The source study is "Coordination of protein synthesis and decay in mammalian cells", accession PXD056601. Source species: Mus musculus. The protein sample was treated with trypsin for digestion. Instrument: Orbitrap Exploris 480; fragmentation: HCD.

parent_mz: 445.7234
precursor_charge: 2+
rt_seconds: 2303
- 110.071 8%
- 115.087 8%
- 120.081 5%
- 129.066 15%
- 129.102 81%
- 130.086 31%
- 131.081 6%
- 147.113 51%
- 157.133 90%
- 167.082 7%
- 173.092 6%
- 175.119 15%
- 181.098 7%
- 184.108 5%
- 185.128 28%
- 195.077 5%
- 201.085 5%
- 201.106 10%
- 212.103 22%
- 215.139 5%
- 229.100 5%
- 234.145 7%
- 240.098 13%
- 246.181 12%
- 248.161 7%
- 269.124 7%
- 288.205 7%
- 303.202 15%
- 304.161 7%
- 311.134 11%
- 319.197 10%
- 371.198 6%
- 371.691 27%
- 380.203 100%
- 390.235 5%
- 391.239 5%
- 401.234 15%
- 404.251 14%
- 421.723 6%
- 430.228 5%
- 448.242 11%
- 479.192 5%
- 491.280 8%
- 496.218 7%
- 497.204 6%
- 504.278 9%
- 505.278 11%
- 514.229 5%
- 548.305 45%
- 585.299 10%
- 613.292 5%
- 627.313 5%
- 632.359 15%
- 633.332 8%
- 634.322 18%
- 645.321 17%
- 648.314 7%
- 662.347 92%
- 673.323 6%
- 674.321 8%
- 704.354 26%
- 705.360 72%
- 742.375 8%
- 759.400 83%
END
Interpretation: MPNGSTGVK, probability 99%
Mods: none; Error: -0.6 ppm; Backbone bonds with an ion: 8 of 8; From protein: Heat shock 70 kDa protein 4L (Hspa4l, P48722); Residues: 94-102; Taxon: Mus musculus; Observed mass: 889.432 Da; Residues whose order the peaks leave open: none
Identified fragments: 129.102 [y_1-H2O], 130.086 [y_1-NH3], 147.113 [y_1], 184.108 [int(PN-CO)], 201.106 [a_2], 212.103 [int(PN)], 229.100 [b_2], 246.181 [y_2], 269.124 [int(PNG)], 303.202 [y_3], 371.198 [y_8-H2O(2+)], 371.691 [y_8-NH3(2+)], 380.203 [y_8(2+)], 404.251 [y_4], 491.280 [y_5], 514.229 [int(PNGSTG)], 548.305 [y_6], 645.321 [y_7-NH3], 662.347 [y_7], 742.375 [y_8-NH3], 759.400 [y_8]